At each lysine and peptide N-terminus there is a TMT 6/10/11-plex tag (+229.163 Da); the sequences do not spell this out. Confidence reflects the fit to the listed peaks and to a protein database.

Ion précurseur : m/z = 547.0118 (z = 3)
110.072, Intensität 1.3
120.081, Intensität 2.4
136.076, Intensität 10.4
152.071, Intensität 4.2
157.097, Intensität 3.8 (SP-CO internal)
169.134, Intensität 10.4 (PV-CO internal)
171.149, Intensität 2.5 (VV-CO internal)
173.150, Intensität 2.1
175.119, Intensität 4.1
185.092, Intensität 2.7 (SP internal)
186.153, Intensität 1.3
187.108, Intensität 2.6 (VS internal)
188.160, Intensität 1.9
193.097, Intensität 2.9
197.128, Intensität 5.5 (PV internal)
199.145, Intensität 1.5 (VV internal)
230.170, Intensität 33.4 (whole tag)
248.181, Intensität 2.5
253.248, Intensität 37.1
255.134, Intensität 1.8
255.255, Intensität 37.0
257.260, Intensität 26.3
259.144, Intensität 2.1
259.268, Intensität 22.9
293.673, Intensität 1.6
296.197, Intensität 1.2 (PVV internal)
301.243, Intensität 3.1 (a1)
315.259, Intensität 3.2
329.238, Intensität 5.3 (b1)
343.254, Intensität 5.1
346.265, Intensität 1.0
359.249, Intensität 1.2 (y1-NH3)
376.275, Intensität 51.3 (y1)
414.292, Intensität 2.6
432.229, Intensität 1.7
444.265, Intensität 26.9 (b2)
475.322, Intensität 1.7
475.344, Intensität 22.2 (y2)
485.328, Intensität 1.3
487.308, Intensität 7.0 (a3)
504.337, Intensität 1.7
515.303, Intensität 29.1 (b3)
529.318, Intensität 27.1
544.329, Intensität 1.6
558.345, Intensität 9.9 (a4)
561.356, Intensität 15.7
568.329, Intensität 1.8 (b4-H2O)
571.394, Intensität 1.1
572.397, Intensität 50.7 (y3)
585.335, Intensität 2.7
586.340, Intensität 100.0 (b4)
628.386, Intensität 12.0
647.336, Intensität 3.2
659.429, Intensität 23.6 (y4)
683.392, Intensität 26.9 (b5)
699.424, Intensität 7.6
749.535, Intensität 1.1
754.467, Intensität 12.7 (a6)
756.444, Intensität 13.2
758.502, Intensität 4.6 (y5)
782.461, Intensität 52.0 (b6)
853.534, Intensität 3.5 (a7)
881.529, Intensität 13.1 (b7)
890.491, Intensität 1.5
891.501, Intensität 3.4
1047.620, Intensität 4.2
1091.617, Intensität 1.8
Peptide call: VDAAPVVVSPVK, probability 99%
Molecular formula: C70[13C]8H133N15[15N]2O20; Monoisotopic mass: 1638.0122 Da; Mass error: +0.8 ppm; Share of listed intensity explained: 65%; Bond coverage: 11 of 11; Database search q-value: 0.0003; Order not fixed by the main ion series: none

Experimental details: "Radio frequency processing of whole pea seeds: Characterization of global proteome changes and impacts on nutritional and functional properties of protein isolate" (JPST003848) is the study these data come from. Sample source (organism): Lathyrus oleraceus subsp. oleraceus. Sample details: material: seed protein isolate. Digestion: trypsin. The experiment used Q Exactive as its mass spectrometer.